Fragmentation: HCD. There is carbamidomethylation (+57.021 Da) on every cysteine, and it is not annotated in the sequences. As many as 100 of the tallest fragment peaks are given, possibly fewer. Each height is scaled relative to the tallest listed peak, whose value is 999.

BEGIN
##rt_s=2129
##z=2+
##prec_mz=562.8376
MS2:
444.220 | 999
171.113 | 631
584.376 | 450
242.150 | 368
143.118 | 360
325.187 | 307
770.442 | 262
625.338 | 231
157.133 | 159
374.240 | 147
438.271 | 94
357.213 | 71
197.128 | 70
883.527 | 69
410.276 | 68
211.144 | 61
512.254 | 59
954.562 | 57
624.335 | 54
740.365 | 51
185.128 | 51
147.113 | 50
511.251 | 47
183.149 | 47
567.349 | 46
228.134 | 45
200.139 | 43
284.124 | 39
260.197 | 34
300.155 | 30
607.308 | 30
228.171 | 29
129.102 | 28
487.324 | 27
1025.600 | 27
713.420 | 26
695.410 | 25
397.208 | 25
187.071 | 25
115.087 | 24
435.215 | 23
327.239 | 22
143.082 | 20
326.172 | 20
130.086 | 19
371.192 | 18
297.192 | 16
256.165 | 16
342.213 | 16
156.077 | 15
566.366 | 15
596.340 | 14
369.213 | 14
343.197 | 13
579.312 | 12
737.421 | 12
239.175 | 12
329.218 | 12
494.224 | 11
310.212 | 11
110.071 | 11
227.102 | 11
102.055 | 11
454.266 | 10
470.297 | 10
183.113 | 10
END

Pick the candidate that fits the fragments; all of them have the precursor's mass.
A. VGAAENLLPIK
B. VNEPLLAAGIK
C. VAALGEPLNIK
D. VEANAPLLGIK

Pick C, VAALGEPLNIK. b and y ions matched: 4 for A, 4 for B, 13 for C and 4 for D.

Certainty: 99%
Marked peaks: imm. E = 102.055, int(AA-CO) = 115.087, y1-H2O = 129.102, y1-NH3 = 130.086, int(AA) = 143.082, a2 = 143.118, y1 = 147.113, int(AL-CO) = 157.133, b2 = 171.113, int(PL-CO) = 183.149, int(AL) = 185.128, int(GE) = 187.071, int(LN-CO) = 200.139, int(PL) = 211.144, int(EP) = 227.102, int(LN) = 228.134, b3 = 242.150, int(AAL) = 256.165, y2 = 260.197, int(GEP) = 284.124, int(LGE) = 300.155, int(PLN) = 325.187, y6^2+ = 357.213, int(ALGE) = 371.192, y3 = 374.240, int(LGEP) = 397.208, int(PLNI) = 438.271, y4-NH3 = 470.297, y4 = 487.324, y5-NH3 = 567.349, y5 = 584.376, y6-H2O = 695.410, y6 = 713.420, y7 = 770.442, y8 = 883.527, y9 = 954.562, y10 = 1025.600